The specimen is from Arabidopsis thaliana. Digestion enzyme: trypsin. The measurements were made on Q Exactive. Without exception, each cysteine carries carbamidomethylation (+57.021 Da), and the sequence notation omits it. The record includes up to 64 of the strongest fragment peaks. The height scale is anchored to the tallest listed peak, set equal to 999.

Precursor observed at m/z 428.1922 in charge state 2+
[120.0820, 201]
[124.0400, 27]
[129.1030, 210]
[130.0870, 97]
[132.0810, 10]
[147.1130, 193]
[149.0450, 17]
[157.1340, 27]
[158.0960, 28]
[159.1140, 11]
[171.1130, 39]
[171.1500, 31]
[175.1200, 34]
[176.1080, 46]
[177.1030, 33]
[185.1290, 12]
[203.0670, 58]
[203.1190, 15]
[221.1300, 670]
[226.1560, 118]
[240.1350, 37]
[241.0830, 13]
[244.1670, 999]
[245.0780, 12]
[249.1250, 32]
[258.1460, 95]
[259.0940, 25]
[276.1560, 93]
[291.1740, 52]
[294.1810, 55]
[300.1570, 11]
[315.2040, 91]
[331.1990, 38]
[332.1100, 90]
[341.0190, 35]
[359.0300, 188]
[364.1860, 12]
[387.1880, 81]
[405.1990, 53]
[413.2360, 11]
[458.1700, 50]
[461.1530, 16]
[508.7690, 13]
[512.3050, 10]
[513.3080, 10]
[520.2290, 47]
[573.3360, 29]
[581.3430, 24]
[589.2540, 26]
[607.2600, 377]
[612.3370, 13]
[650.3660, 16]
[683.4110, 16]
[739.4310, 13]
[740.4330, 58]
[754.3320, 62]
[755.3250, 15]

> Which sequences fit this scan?
1) TFSDEEK - 99%

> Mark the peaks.
120.0820 = F immonium; 129.1030 = y1-H2O; 130.0870 = y1-NH3; 147.1130 = y1; 203.0670 = int(SD); 221.1300 = a2; 241.0830 = int(EE-H2O); 245.0780 = int(DE); 249.1250 = b2; 258.1460 = y2-H2O; 259.0940 = int(EE); 276.1560 = y2; 332.1100 = int(SDE); 387.1880 = y3-H2O; 405.1990 = y3; 461.1530 = int(SDEE); 520.2290 = y4; 589.2540 = y5-H2O; 607.2600 = y5; 754.3320 = y6

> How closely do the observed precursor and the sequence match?
Referenced to the computed m/z of 428.1902, the error is +4.8 ppm.

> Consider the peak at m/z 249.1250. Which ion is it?
Assignment for m/z 249.1250: b2, i.e. the first 2 residues (TF), charge 1+.

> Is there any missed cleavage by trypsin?
Missed cleavages: none.

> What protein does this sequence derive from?
Patellin-3 (PATL3, Q56Z59), residues 242 to 248 (other genes whose proteins hold it: 7).